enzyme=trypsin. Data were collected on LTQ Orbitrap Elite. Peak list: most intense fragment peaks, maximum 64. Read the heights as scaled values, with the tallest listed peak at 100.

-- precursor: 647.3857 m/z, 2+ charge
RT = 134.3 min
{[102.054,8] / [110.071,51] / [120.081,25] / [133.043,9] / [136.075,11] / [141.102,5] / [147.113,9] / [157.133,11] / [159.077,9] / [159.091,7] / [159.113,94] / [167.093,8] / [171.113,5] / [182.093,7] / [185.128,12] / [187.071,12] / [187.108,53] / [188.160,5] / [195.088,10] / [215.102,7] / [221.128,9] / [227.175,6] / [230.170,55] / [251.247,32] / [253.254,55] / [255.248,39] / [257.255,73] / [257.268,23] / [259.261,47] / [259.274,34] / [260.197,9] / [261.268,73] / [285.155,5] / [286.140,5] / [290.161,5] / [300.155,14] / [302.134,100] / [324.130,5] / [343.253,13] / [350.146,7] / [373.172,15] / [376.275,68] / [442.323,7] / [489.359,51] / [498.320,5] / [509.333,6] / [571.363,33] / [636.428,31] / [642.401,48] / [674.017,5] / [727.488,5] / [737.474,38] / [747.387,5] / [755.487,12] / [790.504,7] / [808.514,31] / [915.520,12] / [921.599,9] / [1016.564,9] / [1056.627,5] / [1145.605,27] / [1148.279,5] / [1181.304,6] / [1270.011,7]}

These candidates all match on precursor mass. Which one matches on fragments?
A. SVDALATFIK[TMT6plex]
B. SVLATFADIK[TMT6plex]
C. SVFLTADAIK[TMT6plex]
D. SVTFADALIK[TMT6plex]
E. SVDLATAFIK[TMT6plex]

Result: A, SVDALATFIK[TMT6plex]. The matched b and y ions number 9 for A, 3 for B, 3 for C, 3 for D and 6 for E.

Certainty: 0.99
Ion assignments: 120.081 imm(F); 159.113 a2; 187.108 b2; 230.170 tag ion; 286.140 internal VDA; 300.155 internal DAL; 302.134 b3; 373.172 b4; 376.275 y1; 489.359 y2; 636.428 y3; 737.474 y4; 790.504 y5-H2O; 808.514 y5; 921.599 y6